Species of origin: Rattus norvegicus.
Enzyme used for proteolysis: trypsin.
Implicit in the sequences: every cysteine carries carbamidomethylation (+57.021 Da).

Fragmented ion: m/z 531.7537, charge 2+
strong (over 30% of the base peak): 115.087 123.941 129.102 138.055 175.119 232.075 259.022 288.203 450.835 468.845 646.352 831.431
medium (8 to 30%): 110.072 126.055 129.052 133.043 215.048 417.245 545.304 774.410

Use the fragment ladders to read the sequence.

Precursor m/z 531.7537 at 2+ works out to 1061.493 Da neutral mass.

y-ion series, C-terminus onward, starting at 19.018 (water plus a proton):
y1 175.119: +156.101 = R
y2 288.203: +113.084 = L/I
y3 417.245: +129.042 = E
y4 545.304: +128.059 = Q
y5 646.352: +101.048 = T
y6 774.410: +128.058 = Q
y7 831.431: +57.021 = G
Gap from the last y ion to MH+: 231.07 = a gap that could be A + C(+57.02)

These steps get as far as <gap 231.07>GQTQELR, leaving the gaps open. L is written for L/I.

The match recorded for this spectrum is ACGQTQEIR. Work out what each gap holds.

231.07: AC(+57.02), 231.068 by calculation
The peptide's calculated mass is 1061.492 Da.

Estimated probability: 0.99
Peak labels: imm(C(cam)) = 133.043, y1+ = 175.119, b2+ = 232.075, y2+ = 288.203, y3+ = 417.245, y4+ = 545.304, y5+ = 646.352, y6+ = 774.410, y7+ = 831.431